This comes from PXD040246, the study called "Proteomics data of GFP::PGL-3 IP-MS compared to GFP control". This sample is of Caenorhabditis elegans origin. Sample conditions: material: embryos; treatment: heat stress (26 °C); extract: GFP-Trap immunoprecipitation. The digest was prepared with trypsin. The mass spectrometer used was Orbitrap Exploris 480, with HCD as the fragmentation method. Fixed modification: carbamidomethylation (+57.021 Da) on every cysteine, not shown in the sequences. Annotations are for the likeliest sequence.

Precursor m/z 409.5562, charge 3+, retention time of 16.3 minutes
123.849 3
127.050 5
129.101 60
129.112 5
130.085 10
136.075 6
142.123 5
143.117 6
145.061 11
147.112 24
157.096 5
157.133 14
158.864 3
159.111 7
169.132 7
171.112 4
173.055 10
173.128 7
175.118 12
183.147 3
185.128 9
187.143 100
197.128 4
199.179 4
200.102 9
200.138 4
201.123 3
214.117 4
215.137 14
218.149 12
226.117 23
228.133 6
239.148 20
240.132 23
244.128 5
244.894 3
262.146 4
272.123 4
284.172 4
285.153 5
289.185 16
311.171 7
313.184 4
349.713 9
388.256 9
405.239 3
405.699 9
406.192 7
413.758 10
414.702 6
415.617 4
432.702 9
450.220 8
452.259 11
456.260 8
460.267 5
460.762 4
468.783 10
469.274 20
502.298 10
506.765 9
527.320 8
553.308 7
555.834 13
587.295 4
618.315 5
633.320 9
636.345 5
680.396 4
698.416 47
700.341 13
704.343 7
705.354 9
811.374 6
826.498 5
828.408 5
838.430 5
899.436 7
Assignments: 147.11 is y1+ +K; 284.17 is y2+ +H; 452.26 is y4+ +PA; 553.31 is y5+ +T; 700.34 is y6+ +M[+15.9949]; 828.41 is y7+ +Q; 414.70 is y7++; 899.44 is y8+ +A; 450.22 is y8++; 506.77 is y9++ +L; 215.14 is b2+ +TI; 527.32 is b5+ +LAQ; 129.10 is y1-H2O+; 130.09 is y1-NH3+; 636.35 is y6-CH4SO+; 811.37 is y7-NH3+; 405.70 is y7-H2O++; 406.19 is y7-NH3++; 197.13 is b2-H2O+; 187.14 is a2+; 313.18 is internal LAQ
Plausible peptides: {"TILAQM[+15.9949]TPAHK": 0.99}
Molecular formula: C53H91N15O16S | Calculated monoisotopic mass: 1225.6489 Da | Precursor error: -1.7 ppm | Bond coverage: 8 of 10 | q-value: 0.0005 | Species: Caenorhabditis elegans | Measured neutral mass: 1225.647 Da